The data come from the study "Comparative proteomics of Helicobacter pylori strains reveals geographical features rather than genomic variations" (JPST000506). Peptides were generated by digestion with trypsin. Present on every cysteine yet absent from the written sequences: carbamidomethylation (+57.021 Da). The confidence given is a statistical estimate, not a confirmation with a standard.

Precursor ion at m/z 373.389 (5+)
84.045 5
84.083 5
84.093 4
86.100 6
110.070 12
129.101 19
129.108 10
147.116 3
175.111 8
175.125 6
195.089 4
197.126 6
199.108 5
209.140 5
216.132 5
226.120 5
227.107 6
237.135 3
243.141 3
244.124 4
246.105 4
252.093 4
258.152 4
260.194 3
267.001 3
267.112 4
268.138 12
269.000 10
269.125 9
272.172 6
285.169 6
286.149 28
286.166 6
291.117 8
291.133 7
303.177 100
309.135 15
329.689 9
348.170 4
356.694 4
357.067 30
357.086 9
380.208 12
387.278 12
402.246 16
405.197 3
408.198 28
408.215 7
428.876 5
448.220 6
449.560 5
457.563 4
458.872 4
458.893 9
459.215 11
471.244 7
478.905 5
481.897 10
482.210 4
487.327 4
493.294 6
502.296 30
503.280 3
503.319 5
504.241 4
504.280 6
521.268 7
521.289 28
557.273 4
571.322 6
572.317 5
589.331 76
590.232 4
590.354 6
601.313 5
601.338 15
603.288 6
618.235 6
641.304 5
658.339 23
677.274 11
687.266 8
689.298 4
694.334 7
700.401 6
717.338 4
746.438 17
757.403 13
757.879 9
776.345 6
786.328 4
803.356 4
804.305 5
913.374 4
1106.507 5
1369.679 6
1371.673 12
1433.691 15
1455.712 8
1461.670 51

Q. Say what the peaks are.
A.
* 84.045 = immonium E-H2O
* 110.070 = immonium H
* 195.089 = b2
* 285.169 = y2-H2O
* 286.149 = y2-NH3
* 291.117 = b3-H2O
* 303.177 = y2
* 309.135 = b3
* 402.246 = y3
* 408.198 = b4
* 448.220 = y11 3+
* 503.280 = b5-H2O
* 521.289 = b5
* 603.288 = y10 2+
* 641.304 = b6-NH3
* 658.339 = b6
* 757.403 = b7
* 1106.507 = y9
* 1455.712 = y12
* 1461.670 = b13

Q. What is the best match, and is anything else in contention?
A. HGNVIHVGERDCSVQR (fairly high)

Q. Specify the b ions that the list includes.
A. b2, b3, b4, b5, b6, b7 and b13.